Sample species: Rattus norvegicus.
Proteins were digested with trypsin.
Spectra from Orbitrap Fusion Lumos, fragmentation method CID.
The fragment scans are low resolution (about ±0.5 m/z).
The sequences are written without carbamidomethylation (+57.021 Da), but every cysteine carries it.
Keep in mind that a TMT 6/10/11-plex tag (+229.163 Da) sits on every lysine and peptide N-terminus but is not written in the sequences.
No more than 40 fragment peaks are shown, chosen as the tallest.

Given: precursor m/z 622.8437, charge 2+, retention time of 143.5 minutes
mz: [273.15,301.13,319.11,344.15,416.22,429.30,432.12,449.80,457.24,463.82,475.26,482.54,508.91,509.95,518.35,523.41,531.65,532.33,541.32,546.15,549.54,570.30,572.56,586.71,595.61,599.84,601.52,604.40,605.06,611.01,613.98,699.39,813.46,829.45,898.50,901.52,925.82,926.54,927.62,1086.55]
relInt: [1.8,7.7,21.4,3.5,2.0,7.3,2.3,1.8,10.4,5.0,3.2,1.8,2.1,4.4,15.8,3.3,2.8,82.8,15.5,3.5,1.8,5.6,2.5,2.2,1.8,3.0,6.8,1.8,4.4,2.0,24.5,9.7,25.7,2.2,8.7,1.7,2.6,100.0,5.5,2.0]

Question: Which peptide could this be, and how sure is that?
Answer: GIGIENIHY
Estimated probability: 0.98

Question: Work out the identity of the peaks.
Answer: 301.13 -> y2-H2O+ | 319.11 -> y2+ | 429.30 -> a3+ | 432.12 -> y3+ | 457.24 -> b3+ | 532.33 -> b8++ | 546.15 -> y4+ | 570.30 -> b4+ | 613.98 -> precursor-H2O++ | 699.39 -> b5+ | 813.46 -> b6+ | 898.50 -> a7+ | 926.54 -> b7+ | 927.62 -> b7+ isotope

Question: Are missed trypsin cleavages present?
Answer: There are none.

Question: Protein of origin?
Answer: Malignant T-cell-amplified sequence 1 (Mcts1, Q4G009), residues 162 to 170.